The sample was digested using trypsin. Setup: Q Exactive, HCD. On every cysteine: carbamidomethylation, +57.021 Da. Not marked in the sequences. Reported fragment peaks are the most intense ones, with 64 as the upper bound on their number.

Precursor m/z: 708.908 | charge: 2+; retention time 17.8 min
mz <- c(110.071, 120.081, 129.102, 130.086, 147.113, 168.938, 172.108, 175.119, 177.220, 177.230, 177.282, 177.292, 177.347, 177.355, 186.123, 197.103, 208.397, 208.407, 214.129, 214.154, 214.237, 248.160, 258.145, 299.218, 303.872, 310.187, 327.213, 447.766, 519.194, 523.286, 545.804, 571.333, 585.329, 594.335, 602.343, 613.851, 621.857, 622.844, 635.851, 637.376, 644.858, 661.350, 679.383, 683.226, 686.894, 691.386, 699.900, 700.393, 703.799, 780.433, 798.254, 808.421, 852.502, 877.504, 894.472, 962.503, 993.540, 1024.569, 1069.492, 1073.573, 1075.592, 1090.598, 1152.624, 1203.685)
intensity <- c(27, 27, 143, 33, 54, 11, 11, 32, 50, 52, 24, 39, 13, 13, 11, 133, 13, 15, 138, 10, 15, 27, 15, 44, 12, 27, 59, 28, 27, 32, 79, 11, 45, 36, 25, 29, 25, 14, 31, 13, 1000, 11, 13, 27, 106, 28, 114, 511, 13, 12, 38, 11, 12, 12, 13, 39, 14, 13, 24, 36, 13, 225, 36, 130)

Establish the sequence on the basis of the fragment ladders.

Precursor at m/z 708.908 and 2+, hence neutral mass 1415.801 Da.

y ladder from the C-terminus, baseline water + proton = 19.018:
y1 147.113: +128.095 = K
y2 248.160: +101.047 = T
y4 523.286: +275.126 = a gap that may be F + Q, or K + M(+15.99) (this step gives no order)
y5 679.383: +156.097 = R
y6 780.433: +101.050 = T
y7 894.472: +114.039 = N
y8 993.540: +99.068 = V
y9 1090.598: +97.058 = P
y10 1203.685: +113.087 = L/I
From the final y ion to the full peptide (MH+): 213.12 = a gap that may be G + R, or N + V (this step gives no order)

From a start of one proton (1.007), the b ions read from the N-terminal end:
b2 214.129: +213.122 = a gap that may be G + R, or N + V (this step gives no order)
b3 327.213: +113.084 = L/I
b 637.376: +310.163 = a gap, not read here

The steps fix [213.122]LPVNTR[275.126]TK, where a mass stands for residues that they leave open. L = Leu or Ile.

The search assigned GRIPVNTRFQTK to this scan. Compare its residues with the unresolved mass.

213.122 = GR (calculated 213.123)
275.126 = FQ (calculated 275.127)
Its calculated mass is 1415.800 Da, and the precursor gives 1415.801.

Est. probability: 99%
Ion assignments: 120.08 (immonium F) | 129.10 (y1-H2O) | 130.09 (y1-NH3) | 147.11 (y1) | 197.10 (b2-NH3) | 214.13 (b2) | 248.16 (y2) | 299.22 (a3) | 310.19 (b3-NH3) | 327.21 (b3) | 447.77 (b8²⁺) | 523.29 (y4) | 545.80 (y9²⁺) | 585.33 (b10²⁺) | 602.34 (y10²⁺) | 635.85 (b11²⁺) | 637.38 (b6) | 679.38 (y5) | 699.90 (parent-H2O²⁺) | 700.39 (parent-NH3²⁺) | 780.43 (y6) | 877.50 (b8-NH3) | 894.47 (y7) | 993.54 (y8) | 1024.57 (b9-NH3) | 1073.57 (y9-NH3) | 1090.60 (y9) | 1152.62 (b10-NH3) | 1203.69 (y10)